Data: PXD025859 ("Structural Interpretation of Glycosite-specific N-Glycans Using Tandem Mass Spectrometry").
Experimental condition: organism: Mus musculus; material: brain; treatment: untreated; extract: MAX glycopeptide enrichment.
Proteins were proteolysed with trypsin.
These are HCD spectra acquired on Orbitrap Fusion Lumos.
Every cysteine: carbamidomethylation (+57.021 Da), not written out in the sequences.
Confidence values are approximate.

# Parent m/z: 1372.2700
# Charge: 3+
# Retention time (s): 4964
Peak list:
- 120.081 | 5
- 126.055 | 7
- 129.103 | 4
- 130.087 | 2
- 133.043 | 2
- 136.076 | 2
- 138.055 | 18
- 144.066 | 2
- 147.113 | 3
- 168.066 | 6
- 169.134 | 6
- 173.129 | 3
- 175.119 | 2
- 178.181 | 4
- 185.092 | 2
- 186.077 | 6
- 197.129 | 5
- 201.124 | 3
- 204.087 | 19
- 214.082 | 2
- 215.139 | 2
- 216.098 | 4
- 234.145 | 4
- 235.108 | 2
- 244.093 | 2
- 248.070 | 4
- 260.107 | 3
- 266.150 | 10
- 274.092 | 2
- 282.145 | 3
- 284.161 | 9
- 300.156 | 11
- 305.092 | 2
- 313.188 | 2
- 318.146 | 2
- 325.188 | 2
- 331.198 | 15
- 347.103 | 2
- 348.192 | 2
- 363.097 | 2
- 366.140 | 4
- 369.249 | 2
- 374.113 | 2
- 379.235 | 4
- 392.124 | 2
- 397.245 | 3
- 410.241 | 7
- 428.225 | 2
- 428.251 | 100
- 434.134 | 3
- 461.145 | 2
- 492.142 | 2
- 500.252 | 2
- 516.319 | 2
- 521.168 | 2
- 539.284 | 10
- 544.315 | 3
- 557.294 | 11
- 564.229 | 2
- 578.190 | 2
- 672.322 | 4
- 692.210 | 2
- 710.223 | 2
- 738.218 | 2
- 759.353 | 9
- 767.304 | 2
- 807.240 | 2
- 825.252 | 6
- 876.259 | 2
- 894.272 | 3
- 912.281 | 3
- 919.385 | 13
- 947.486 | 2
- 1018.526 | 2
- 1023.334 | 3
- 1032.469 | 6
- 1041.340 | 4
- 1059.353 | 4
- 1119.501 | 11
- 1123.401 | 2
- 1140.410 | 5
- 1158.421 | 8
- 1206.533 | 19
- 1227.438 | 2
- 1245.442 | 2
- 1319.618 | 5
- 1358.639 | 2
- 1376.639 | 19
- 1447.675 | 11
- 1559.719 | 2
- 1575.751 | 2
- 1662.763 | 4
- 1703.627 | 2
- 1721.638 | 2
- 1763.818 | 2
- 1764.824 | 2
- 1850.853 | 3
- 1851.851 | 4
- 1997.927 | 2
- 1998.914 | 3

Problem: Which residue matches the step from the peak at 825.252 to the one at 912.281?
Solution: The gap equals 87.029 and corresponds to serine (S), which has a residue mass of 87.032.

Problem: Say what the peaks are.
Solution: 120.081 is Imm-F, 129.103 is y1-H2O, 130.087 is y1-NH3, 133.043 is Imm-C(cam), 147.113 is y1, 169.134 is internal PV-CO, 173.129 is internal SI-CO, 185.092 is internal PS, 197.129 is internal PV, 201.124 is internal SI, 216.098 is internal SQ, 234.145 is y2, 235.108 is internal SF, 248.070 is b2, 266.150 is internal PVS-H2O, 282.145 is internal PPS, 284.161 is internal PVS, 305.092 is b3, 313.188 is y3-H2O, 325.188 is internal QPV, 331.198 is y3, 347.103 is internal CAD, 348.192 is internal SIF, 363.097 is internal CSD, 374.113 is b4-H2O, 392.124 is b4, 397.245 is internal PVSI, 410.241 is y4-H2O, 428.251 is y4, 434.134 is internal SCAD, 461.145 is b5-H2O, 492.142 is internal CSDE, 539.284 is y5-H2O, 544.315 is internal PVSIF, 557.294 is y5, 672.322 is y6, 692.210 is b7-H2O, 710.223 is b7, 759.353 is y7, 807.240 is b8-H2O, 825.252 is b8, 894.272 is b9-H2O, 912.281 is b9, 919.385 is y8, 1032.469 is y9, 1041.340 is b10-H2O, 1059.353 is b10, 1119.501 is y10, 1140.410 is b11-H2O, 1158.421 is b11, 1206.533 is y11, 1227.438 is b12-H2O, 1245.442 is b12, 1319.618 is y12, 1358.639 is y13-H2O, 1376.639 is y13, 1447.675 is y14, 1662.763 is y16, 1703.627 is b17-H2O, 1721.638 is b17, 1763.818 is y17, 1764.824 is y17 iso1, 1850.853 is y18, 1851.851 is y18 iso1, 1997.927 is y19, 1998.914 is y19 iso1

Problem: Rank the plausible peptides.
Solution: SCGSSCADSFVSSSSSQPVSIFSTSQAGLSSLCSDEPPSK
Estimated probability: 0.99

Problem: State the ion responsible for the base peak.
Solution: m/z 428.251, ion y4, the last 4 residues (PPSK), charge 1+.